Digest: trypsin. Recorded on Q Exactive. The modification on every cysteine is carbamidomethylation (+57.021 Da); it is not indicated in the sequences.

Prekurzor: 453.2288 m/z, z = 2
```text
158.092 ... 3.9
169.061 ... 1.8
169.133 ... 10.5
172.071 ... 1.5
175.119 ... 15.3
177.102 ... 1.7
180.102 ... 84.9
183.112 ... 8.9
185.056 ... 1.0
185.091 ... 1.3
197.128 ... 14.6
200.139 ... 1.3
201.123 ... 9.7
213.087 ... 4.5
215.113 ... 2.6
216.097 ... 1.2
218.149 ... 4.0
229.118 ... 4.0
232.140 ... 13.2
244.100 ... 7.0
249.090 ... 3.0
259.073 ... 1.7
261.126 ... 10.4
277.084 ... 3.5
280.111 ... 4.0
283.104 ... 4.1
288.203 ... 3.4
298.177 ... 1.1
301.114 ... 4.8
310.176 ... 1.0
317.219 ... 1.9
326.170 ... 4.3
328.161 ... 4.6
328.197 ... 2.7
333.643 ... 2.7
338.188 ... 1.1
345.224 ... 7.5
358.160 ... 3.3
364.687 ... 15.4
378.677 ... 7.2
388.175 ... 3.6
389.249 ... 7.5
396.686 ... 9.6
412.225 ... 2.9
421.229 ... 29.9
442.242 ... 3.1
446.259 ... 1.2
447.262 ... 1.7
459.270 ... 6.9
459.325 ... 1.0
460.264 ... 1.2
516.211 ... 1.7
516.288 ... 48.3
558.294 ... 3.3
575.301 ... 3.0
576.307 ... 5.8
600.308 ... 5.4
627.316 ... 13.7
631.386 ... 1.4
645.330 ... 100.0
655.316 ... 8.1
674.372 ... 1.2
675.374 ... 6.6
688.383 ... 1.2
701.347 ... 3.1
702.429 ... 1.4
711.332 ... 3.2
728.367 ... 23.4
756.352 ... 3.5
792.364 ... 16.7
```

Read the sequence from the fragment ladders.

Precursor m/z 453.2288 at 2+ works out to 904.443 Da neutral mass.

The y series is read from the C-terminus and starts from water plus a proton (19.018):
y1 175.119: +156.101 = R
y2 232.140: +57.021 = G
y3 345.224: +113.084 = L/I
y4 459.270: +114.046 = N
y5 516.288: +57.018 = G
y6 645.330: +129.042 = E
y7 792.364: +147.034 = M(+15.99)
Gap between the last y ion and the whole peptide (MH+): 113.09 = L/I

So the match is LM[Oxidation]EGNLGR, and its mass works out to 904.444 Da. The masses do not tell L from I, so that choice is not read from the ladders.

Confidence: 0.99
Fragment annotation: 158.092 = y1-NH3 | 172.071 = int GN | 175.119 = y1 | 197.128 = b2-CH4SO | 215.113 = y2-NH3 | 232.140 = y2 | 249.090 = int M[Oxidation]E-CO | 259.073 = int M[Oxidation]E-H2O | 261.126 = b2 | 277.084 = int M[Oxidation]E | 283.104 = int EGN-H2O | 301.114 = int EGN | 326.170 = b3-CH4SO | 328.197 = y3-NH3 | 345.224 = y3 | 364.687 = y7-CH4SO²⁺ | 388.175 = y7-NH3²⁺ | 396.686 = y7²⁺ | 421.229 = precursor-CH4SO²⁺ | 442.242 = y4-NH3 | 459.270 = y4 | 516.288 = y5 | 627.316 = y6-H2O | 645.330 = y6 | 728.367 = y7-CH4SO | 792.364 = y7